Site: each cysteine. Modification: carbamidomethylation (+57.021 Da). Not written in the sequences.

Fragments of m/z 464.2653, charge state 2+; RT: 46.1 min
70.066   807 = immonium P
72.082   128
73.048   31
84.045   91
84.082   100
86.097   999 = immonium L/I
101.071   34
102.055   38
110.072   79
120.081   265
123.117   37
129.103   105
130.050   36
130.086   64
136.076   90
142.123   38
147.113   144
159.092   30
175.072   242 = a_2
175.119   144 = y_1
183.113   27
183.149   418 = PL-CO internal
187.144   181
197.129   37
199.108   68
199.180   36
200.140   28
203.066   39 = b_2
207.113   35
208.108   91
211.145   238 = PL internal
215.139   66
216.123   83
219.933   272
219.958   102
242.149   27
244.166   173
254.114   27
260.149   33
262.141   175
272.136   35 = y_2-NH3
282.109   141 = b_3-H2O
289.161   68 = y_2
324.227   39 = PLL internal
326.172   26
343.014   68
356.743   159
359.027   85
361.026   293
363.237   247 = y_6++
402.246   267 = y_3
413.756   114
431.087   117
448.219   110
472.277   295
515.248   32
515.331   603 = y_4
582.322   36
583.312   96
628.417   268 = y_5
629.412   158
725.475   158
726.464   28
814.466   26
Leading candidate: DSPLLINR, very strong, 99%
Mass error: -2.7 ppm | Intensity explained: 50% | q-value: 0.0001 | Protein match: GH07914p (BG:DS00941.11, Q961T9) | Species: Drosophila melanogaster

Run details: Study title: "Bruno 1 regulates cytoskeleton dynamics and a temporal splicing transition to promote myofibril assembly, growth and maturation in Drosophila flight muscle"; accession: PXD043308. The sample under study is from Drosophila melanogaster. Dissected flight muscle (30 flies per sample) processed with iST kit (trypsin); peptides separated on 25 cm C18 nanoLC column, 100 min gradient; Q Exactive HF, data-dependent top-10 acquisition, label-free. Sample conditions: material: flight muscle. Digestion of the proteins employed trypsin. Run on Q Exactive HF, fragmented with HCD.